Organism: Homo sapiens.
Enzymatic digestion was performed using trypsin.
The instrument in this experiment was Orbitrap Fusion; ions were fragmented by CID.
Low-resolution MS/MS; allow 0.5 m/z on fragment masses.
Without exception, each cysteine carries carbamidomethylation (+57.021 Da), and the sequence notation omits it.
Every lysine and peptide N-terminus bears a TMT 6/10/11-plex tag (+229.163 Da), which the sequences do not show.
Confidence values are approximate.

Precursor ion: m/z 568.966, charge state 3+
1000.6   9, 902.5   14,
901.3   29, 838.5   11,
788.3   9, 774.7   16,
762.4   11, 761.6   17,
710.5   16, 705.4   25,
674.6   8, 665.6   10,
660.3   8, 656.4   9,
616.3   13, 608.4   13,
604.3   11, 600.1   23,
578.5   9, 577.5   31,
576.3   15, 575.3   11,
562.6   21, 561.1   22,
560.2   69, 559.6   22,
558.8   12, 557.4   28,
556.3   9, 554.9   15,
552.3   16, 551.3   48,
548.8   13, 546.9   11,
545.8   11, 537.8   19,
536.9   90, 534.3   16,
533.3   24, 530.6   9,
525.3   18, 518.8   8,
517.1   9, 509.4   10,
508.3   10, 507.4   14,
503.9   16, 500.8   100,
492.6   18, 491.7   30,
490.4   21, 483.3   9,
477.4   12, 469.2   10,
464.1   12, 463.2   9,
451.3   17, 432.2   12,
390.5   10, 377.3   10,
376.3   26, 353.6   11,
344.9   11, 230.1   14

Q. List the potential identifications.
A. DSPEENVQSNK
How sure: very high

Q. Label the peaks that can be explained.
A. {"b7²⁺": 500.8, "y3-NH3": 560.2, "y3": 577.5, "b6": 901.3, "y1": 376.3, "y4": 705.4, "y3-NH3+i": 561.1, "y2": 490.4, "b9²⁺": 608.4, "b2": 432.2, "b10²⁺": 665.6, "y3+i": 578.5}